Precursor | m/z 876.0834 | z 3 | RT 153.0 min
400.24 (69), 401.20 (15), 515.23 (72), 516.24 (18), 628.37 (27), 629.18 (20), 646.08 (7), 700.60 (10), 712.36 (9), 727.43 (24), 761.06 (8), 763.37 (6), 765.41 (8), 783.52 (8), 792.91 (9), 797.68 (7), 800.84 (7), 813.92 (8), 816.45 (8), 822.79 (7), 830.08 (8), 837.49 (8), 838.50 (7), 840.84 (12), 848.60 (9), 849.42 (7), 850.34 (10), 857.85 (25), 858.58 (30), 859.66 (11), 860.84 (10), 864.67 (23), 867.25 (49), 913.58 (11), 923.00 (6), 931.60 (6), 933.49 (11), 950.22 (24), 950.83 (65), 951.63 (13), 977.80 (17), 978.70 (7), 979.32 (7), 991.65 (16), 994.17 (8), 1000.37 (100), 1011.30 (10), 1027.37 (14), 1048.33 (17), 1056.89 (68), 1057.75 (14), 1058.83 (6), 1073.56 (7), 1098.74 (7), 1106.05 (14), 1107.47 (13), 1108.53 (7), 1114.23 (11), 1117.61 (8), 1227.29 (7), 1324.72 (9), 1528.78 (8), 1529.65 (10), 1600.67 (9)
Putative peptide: [+229.1629]-NVWADYEGC[+57.0215]GFANWVLDPQR (very strong)
Modified residues: a TMT 6/10/11-plex tag on the N-terminus and carbamidomethylation on C9 | Share of listed intensity explained: 53% | Bond coverage: 9 of 19 | Residues the ladder does not order: N1-E7, G8-C9, G10-F11, P18-R20
Explained peaks: 400.24 y_3; 401.20 y_3 iso1; 515.23 y_4; 516.24 y_4 iso1; 628.37 y_5; 727.43 y_6; 800.84 b_12^2; 848.60 b_13-18^2; 857.85 b_13^2; 913.58 y_7; 950.83 b_14^2; 1000.37 b_15^2; 1056.89 b_16^2; 1098.74 y_9; 1107.47 b_7; 1108.53 b_7 iso1; 1114.23 b_17^2; 1324.72 b_9; 1528.78 b_11; 1529.65 b_11 iso1

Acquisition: Origin (species): Paratrimastix pyriformis. Recorded for this sample: material: cells; tmt channels: differential centrifugation subcellular fractions (LOPIT). Digestion of the proteins employed trypsin. Data were collected with CID fragmentation on Orbitrap Fusion. Expect fragment mass errors of up to 0.5 m/z.